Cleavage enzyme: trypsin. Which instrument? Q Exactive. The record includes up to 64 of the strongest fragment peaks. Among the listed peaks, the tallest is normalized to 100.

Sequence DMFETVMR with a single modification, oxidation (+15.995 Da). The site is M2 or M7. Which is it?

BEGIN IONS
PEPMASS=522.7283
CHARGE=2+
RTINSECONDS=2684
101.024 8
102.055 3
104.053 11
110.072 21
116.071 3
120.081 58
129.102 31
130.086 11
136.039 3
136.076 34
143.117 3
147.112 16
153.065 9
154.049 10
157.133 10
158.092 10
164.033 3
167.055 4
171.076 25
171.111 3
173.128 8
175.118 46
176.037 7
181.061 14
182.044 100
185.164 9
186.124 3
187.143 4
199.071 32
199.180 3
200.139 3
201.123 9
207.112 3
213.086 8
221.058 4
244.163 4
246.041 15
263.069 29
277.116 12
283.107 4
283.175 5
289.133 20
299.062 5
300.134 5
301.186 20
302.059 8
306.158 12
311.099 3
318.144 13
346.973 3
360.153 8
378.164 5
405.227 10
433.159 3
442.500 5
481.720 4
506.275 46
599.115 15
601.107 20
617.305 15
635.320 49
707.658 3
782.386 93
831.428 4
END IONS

The ion evidence from y4 at 506.275, y5 at 635.320 and y6 at 782.386 matches a modified M2 and not a modification on M7. Modification site M2, peptide DM[+15.9949]FETVMR.

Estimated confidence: confident, 99%
Fragment matches: y6 at 782.386, immonium F at 120.081, y5 at 635.320, y1 at 175.118, y4 at 506.275, b2-CH4SO at 199.071, b2 at 263.069, y2-NH3 at 289.133, y5-H2O at 617.305, int(FE) at 277.116, y2 at 306.158, immonium M at 104.053, y3 at 405.227, y1-NH3 at 158.092, int(TV) at 201.123, int(FET-H2O) at 360.153, int(TV-CO) at 173.128, int(FET) at 378.164, immonium E at 102.055